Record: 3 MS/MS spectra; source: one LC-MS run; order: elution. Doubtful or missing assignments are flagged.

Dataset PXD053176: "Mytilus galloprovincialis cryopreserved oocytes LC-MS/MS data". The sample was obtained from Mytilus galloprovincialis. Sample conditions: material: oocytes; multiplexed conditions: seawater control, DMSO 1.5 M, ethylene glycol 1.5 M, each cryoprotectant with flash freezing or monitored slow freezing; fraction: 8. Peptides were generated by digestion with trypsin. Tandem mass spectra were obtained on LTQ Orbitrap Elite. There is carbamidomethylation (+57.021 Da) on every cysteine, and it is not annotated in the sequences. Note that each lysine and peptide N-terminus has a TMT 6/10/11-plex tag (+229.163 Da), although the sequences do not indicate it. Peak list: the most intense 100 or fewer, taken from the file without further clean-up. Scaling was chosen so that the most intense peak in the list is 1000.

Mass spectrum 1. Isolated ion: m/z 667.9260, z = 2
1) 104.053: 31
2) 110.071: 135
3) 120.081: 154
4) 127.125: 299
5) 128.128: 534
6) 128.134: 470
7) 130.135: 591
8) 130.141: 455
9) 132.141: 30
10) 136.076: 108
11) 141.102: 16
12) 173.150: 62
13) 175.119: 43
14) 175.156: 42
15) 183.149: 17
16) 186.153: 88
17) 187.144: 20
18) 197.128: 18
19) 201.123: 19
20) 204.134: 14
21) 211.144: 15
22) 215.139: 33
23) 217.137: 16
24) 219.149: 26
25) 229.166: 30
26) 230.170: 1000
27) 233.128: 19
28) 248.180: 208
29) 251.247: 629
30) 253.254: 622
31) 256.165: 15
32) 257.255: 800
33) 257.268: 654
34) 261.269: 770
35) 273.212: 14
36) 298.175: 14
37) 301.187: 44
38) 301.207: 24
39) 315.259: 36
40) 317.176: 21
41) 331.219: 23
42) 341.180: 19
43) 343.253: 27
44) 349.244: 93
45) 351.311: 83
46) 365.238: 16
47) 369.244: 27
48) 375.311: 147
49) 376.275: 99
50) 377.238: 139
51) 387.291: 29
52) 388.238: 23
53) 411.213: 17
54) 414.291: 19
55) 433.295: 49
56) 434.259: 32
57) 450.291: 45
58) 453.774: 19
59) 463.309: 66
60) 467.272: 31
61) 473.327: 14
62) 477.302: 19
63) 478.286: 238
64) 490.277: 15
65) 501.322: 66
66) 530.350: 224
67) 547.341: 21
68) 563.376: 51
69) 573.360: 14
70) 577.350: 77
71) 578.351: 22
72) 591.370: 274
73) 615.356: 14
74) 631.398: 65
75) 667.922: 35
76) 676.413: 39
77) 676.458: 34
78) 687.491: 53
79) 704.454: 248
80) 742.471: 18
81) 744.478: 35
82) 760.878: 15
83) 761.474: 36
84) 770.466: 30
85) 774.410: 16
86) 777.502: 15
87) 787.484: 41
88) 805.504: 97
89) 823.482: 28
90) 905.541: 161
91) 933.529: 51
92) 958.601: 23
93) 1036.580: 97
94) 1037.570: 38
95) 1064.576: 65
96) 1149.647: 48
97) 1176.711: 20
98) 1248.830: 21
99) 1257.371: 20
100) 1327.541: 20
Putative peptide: no confident match
Neutral mass: 1333.837 Da

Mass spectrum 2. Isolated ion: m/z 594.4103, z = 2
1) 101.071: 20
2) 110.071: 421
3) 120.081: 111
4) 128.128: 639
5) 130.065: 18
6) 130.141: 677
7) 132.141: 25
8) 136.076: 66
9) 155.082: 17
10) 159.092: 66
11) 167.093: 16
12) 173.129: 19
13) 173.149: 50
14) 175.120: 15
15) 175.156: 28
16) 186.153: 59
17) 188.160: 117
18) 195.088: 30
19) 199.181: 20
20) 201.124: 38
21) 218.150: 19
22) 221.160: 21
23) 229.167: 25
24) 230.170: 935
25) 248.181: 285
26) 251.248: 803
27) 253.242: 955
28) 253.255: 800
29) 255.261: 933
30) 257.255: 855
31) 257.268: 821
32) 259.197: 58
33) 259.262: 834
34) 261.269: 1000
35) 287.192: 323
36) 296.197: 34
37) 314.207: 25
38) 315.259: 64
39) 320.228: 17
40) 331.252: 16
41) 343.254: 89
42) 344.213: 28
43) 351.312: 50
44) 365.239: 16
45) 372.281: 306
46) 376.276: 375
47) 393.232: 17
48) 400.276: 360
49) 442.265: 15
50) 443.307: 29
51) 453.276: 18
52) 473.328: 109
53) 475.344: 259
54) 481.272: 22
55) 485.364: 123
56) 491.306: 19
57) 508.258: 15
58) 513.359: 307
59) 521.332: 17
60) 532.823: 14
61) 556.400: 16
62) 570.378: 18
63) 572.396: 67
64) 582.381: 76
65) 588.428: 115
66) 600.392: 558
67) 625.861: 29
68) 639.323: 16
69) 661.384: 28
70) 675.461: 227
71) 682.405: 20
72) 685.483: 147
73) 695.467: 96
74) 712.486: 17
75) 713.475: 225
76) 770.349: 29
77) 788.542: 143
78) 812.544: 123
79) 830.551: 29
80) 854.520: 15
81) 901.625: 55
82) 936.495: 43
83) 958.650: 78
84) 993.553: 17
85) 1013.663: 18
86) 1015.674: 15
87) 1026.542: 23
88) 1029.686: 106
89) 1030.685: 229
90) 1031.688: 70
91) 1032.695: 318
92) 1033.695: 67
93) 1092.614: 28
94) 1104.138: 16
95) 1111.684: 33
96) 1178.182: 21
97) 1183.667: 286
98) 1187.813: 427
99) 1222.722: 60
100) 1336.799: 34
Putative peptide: GLLSIVK
Chance of being right: 85%
Not ruled out: anything else (prob. 15%)
PTMs: only the fixed ones | Error: +0.5 ppm | Neutral mass: 1186.806 Da | Residues the ladder does not order: none
Annotation:
230.170  tag ion
130.141  reporter ion
128.128  reporter ion
600.392  b(4)
1187.813  p
376.276  y(1)
400.276  b(2)
287.192  b(1)
513.359  b(3)
372.281  a(2)
475.344  y(2)
675.461  y(4)
713.475  b(5)
685.483  a(5)
788.542  y(5)
812.544  b(6)
485.364  a(3)
588.428  y(3)
695.467  b(5)-H2O
582.381  b(4)-H2O
572.396  a(4)
259.197  a(1)
901.625  y(6)
296.197  int LLS-H2O
314.207  int LLS

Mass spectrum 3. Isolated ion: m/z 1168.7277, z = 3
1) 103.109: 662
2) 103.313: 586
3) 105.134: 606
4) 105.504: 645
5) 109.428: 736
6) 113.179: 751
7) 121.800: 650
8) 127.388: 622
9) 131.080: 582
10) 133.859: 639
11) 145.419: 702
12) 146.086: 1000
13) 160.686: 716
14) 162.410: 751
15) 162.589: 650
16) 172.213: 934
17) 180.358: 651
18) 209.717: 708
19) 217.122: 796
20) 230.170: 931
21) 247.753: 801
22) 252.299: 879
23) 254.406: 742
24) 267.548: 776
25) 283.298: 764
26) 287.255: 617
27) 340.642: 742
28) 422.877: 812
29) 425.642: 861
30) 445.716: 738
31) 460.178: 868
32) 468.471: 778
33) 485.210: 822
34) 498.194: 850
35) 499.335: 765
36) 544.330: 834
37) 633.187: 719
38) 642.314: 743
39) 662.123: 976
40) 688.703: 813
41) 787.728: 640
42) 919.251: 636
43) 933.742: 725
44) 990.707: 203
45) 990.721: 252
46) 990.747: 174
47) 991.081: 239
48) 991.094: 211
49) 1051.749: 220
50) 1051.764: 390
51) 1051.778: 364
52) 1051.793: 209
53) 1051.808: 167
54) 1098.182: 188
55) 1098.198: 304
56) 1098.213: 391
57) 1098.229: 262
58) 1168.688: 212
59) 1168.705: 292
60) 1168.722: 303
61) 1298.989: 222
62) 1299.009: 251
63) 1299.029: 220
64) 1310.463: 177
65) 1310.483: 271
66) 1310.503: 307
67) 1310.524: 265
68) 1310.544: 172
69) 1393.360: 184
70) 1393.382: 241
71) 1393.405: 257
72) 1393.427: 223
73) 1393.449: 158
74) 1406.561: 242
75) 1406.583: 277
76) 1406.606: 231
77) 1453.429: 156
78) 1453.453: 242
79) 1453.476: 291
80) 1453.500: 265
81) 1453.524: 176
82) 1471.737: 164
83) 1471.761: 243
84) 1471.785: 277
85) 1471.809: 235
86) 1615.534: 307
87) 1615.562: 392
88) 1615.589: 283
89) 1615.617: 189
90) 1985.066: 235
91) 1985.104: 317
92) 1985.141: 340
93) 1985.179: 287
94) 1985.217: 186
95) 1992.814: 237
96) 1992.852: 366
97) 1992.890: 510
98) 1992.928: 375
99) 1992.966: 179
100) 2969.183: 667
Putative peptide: unknown
Neutral mass: 3503.161 Da